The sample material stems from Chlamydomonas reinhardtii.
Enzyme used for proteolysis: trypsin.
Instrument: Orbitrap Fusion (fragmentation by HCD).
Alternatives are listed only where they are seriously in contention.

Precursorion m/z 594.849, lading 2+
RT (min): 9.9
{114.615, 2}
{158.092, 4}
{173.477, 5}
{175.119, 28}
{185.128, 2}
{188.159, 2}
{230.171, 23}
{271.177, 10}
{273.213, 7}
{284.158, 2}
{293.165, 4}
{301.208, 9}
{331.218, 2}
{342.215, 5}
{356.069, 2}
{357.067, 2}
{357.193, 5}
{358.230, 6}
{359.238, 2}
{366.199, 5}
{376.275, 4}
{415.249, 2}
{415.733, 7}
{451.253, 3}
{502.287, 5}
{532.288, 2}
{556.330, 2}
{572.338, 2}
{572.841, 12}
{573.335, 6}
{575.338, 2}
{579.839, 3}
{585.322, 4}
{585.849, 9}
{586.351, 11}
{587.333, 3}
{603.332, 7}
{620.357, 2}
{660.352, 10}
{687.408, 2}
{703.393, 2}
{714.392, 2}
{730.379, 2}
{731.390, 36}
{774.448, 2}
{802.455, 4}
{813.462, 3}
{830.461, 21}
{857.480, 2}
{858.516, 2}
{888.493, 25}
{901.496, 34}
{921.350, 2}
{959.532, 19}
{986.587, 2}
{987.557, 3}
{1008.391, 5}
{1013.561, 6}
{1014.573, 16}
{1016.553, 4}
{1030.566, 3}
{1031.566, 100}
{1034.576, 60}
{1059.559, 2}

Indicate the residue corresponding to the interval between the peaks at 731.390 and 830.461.
The residue mass of valine (V) is 99.068, which matches the gap of 99.071.

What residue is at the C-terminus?
Arginine, written R.

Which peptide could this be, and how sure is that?
[TMT6plex]-AGGSTQVALR
Confidence: confident
Alternative assignments: none found

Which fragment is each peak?
731.39,b6
901.50,b8
175.12,y1
888.49,y9
230.17,intact tag
830.46,b7
1014.57,b9
586.35,prec-H2O 2+ M+1
271.18,y2-NH3
585.85,prec-H2O 2+
301.21,b1
603.33,b5
273.21,a1
358.23,b2
502.29,b4
342.22,y3-NH3
158.09,y1-NH3
585.32,b5-H2O
813.46,y8-H2O
986.59,a9
359.24,y3
774.45,y7
415.25,b3
687.41,y6
703.39,a6
575.34,a5
185.13,internal AL